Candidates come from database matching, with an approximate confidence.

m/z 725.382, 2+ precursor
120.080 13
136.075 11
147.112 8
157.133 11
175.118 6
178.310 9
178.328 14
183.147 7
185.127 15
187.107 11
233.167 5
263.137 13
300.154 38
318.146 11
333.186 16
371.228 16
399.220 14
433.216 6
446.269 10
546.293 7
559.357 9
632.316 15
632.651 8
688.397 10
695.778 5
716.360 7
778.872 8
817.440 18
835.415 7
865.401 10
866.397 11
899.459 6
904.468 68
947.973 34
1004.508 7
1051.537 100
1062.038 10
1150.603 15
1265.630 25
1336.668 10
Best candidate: LADVFSEELLSAR 99%
PTMs: none; Formula: C64H104N16O22; Backbone bonds with an ion: 11 of 12; Precursor neutral mass: 1448.749 Da
Peak identities:
  175.118 y1
  333.186 y3
  446.269 y4
  559.357 y5
  688.397 y6
  817.440 y7
  904.468 y8
  1051.537 y9
  1150.603 y10
  1265.630 y11
  1336.668 y12
  185.127 b2
  300.154 b3
  399.220 b4
  546.293 b5
  157.133 a2
  371.228 a4
  120.080 imm. F

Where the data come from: Species listed for the study: Yarrowia lipolytica and Rhodotorula toruloides. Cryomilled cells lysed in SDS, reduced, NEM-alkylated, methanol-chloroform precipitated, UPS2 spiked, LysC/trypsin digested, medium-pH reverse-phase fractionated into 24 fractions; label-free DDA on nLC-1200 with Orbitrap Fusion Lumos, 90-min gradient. The sample: strain: IFO0880; material: cells; method: label-free data-dependent acquisition, Orbitrap Fusion Lumos. Enzyme: trypsin. Fragmented using HCD.